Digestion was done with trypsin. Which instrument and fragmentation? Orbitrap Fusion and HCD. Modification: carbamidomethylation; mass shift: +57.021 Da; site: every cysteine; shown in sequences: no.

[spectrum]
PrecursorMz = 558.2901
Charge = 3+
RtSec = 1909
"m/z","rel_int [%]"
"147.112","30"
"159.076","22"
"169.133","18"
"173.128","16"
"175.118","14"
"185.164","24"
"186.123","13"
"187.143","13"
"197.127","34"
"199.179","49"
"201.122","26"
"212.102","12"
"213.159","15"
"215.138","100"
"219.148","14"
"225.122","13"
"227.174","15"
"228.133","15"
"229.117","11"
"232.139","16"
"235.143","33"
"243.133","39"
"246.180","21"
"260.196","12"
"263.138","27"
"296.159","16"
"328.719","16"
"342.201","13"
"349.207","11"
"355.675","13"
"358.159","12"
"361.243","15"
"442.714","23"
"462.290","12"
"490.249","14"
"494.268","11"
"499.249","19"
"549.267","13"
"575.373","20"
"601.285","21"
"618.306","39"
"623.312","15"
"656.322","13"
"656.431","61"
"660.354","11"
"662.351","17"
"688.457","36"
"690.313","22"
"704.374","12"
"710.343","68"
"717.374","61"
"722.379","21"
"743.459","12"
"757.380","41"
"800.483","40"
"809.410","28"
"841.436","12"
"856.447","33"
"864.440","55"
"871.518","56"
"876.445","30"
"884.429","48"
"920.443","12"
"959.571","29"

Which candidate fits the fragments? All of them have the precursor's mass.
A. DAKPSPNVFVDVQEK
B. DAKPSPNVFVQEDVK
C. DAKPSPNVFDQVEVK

Select B (DAKPSPNVFVQEDVK). Compare the matched b and y ions: 8 for A, 10 for B and 8 for C.

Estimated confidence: very strong
What each peak is:
710.343 → b7
717.374 → y6
864.440 → y7
618.306 → y5
147.112 → y1
809.410 → b8
159.076 → a2
601.285 → y5-NH3
246.180 → y2
499.249 → b5
490.249 → y4
355.675 → b7 2+